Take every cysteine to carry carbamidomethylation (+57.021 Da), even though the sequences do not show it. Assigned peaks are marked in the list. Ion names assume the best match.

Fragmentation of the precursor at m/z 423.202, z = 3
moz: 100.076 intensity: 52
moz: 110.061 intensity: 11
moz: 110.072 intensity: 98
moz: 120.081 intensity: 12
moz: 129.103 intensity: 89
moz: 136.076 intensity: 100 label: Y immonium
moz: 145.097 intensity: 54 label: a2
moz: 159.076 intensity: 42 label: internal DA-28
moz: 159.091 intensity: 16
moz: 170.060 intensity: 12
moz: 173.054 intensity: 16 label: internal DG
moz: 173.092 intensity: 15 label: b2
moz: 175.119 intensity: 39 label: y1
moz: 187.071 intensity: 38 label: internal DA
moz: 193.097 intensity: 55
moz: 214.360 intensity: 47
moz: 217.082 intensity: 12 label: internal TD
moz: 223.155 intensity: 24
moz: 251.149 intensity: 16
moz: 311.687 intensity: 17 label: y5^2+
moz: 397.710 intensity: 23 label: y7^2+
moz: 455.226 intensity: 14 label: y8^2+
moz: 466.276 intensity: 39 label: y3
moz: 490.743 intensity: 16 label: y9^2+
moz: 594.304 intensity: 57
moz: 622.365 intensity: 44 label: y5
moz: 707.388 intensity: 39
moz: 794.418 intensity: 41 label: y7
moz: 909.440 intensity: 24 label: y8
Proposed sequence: ATDADGDGVKYR
Certainty: 0.99
Molecular formula: C52H82N16O21
Bonds covered: 7 of 11
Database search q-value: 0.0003
Order taken from the database: A1-T2, G6-D7, G8-V9, K10-Y11

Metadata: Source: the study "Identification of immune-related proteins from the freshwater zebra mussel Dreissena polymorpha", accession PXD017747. Organism of origin: Dreissena polymorpha. The protein sample was treated with trypsin for digestion. Which instrument? Q Exactive HF.